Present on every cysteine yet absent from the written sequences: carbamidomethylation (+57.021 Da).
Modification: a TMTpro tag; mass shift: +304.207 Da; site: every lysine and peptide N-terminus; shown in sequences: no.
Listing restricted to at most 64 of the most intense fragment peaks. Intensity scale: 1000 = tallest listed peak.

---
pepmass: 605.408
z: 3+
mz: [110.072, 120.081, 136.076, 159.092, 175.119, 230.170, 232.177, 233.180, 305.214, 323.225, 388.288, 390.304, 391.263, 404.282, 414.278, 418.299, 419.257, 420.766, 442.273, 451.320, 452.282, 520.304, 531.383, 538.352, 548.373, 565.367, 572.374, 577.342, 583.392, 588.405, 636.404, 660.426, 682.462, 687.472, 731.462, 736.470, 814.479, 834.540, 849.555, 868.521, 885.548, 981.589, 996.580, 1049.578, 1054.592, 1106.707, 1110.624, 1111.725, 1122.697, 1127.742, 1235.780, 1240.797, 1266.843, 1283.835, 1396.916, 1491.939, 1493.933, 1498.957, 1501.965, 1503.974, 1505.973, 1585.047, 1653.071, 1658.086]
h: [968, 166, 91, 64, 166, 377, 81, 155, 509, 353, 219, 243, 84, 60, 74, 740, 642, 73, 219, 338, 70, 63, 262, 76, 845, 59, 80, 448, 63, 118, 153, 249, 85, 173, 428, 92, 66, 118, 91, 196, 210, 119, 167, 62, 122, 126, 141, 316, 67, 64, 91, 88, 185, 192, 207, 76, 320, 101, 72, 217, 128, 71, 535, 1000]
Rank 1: IIGVFKPK
Probability correct: 0.99
PTMs: only the fixed ones
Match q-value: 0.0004
Fragment ions: 120.08 (imm F), 305.21 (cleaved tag), 390.30 (a1), 418.30 (b1), 451.32 (y1), 531.38 (b2), 548.37 (y2), 588.41 (b3), 687.47 (b4), 736.47 (internal GVFK), 834.54 (b5), 1127.74 (y4), 1266.84 (b6), 1283.84 (y6), 1396.92 (y7)

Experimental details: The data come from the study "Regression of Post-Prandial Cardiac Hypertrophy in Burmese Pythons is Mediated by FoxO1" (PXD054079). Organism(s): Python bivittatus. Peptides were generated by digestion with trypsin. Instrument of acquisition: Q Exactive HF-X. Multiply charged fragments may be listed at their singly charged m/z, since the data were charge-deconvoluted.